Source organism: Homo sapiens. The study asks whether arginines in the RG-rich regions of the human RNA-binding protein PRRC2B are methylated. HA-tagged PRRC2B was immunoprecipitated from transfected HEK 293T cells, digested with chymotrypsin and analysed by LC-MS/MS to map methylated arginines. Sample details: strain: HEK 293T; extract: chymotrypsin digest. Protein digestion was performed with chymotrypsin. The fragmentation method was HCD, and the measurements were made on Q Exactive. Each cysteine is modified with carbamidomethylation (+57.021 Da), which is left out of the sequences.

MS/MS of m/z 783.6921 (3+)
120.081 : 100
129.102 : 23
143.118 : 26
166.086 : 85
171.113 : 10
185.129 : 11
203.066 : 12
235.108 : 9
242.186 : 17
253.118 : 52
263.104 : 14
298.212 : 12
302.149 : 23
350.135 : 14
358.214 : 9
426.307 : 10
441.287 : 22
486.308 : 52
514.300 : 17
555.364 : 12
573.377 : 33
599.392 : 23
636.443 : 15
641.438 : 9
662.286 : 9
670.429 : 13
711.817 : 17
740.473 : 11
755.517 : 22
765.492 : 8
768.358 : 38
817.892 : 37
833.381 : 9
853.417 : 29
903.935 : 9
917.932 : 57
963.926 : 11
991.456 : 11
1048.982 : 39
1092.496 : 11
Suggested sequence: GIGDEEHDQEGRVIVAEFDSF
Confidence: confident
Modifications: none
Elemental formula: C101H149N27O38
Error: -0.5 ppm
Explained intensity: 59%
Backbone bonds with an ion: 9 of 20
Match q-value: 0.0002
Measured neutral mass: 2348.054 Da
Stretches of unproven order: G1-I2, G3-R12, F18-D19
Ions assigned: 120.08 is Imm-F, 143.12 is a2, 166.09 is y1, 171.11 is b2, 203.07 is internal DS, 235.11 is y2-H2O, 253.12 is y2, 263.10 is internal FD, 350.14 is y3-H2O, 662.29 is b12++, 711.82 is b13++, 768.36 is b14++, 817.89 is b15++, 853.42 is b16++, 917.93 is b17++, 1048.98 is b19++, 1092.50 is b20++